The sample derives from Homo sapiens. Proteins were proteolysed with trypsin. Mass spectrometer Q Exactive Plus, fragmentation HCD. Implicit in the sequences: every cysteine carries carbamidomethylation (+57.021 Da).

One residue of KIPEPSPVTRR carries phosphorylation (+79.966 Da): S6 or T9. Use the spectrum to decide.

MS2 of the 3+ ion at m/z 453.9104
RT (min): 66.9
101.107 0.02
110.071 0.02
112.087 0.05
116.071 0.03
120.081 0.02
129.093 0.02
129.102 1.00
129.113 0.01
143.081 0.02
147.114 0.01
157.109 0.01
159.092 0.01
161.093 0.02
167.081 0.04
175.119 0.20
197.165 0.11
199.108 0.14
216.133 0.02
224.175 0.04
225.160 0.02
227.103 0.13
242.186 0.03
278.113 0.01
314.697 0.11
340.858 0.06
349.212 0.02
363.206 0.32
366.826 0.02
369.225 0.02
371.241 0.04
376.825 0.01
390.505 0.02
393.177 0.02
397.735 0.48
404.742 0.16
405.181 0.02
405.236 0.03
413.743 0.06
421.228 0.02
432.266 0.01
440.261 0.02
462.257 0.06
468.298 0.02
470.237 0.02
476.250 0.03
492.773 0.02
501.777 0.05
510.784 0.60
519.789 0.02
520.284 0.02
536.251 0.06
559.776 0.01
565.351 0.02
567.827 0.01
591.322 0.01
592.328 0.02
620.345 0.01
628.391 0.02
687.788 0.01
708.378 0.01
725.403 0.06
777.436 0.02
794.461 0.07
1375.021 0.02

y5^2+ at 314.697, y3 at 432.266 and y5 at 628.391 can be matched with the modification on S6, but not with it on T9. Position of the modification: S6. Written out: KIPEPS[Phospho]PVTRR.

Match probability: 0.99
Matched peaks: 101.107 [a1], 112.087 [R-NH3 immonium], 129.113 [R immonium], 157.109 [y1-H2O], 175.119 [y1], 224.175 [b2-H2O], 225.160 [b2-NH3], 242.186 [b2], 314.697 [y5^2+], 349.212 [y6-H3PO4^2+], 397.735 [y7-H3PO4^2+], 432.266 [y3], 462.257 [y8-H3PO4^2+], 510.784 [y9-H3PO4^2+], 559.776 [y9^2+], 628.391 [y5], 794.461 [y7-H3PO4]